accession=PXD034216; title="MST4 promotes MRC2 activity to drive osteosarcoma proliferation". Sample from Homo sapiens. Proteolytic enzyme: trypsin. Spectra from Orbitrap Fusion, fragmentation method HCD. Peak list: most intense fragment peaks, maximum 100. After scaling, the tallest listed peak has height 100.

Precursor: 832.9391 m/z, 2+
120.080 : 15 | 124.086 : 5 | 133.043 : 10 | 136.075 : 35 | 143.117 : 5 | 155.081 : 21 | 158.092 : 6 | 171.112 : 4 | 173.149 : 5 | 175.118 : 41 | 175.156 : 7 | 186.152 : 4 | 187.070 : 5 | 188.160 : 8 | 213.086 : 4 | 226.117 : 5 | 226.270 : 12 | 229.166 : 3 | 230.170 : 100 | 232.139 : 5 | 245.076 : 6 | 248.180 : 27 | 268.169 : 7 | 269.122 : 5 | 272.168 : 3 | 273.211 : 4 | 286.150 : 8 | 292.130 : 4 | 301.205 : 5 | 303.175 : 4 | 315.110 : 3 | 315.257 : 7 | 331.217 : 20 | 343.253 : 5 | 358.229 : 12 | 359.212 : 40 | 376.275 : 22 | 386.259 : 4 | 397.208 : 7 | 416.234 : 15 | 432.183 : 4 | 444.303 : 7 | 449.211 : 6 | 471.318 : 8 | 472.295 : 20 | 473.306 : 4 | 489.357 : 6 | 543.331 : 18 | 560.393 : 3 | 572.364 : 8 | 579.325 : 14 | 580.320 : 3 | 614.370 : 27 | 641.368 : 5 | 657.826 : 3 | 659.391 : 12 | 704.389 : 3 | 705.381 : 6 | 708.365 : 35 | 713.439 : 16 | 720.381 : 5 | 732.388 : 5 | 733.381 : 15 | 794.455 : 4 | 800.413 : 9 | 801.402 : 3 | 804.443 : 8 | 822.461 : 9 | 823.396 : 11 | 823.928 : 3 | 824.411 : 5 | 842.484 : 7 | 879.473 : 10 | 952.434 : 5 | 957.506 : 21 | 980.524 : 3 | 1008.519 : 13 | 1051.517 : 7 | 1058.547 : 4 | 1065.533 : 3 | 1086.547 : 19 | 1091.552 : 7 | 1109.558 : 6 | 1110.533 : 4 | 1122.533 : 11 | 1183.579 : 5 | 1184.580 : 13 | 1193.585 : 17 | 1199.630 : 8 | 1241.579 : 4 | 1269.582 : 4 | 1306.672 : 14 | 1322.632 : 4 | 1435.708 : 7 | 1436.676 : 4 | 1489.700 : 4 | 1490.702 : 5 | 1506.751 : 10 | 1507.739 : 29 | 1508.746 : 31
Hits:
* [TMT6plex]-ELAAVEDELYQR (0.99)
PTMs: a TMT 6/10/11-plex tag on the N-terminus
Chemical formula: C70[13C]4H118N17[15N]O25
Calculated mass: 1663.8620 Da
Matched intensity: 49%
Cleavages seen: 11 of 11
Taxon: Homo sapiens
Assignments:
Y immonium	136.075
y1-NH3	158.092
y1	175.118
cleaved tag	230.170
y2-NH3	286.150
y2	303.175
a1	331.217
b1	359.212
a2	444.303
y3-NH3	449.211
b2	472.295
b3	543.331
y4	579.325
b4	614.370
y5	708.365
b5	713.439
y6	823.396
precursor-H2O++	823.928
precursor-NH3++	824.411
b6	842.484
y7	952.434
b7	957.506
y8	1051.517
a8	1058.547
b8	1086.547
y9	1122.533
y10	1193.585
b9	1199.630
y11	1306.672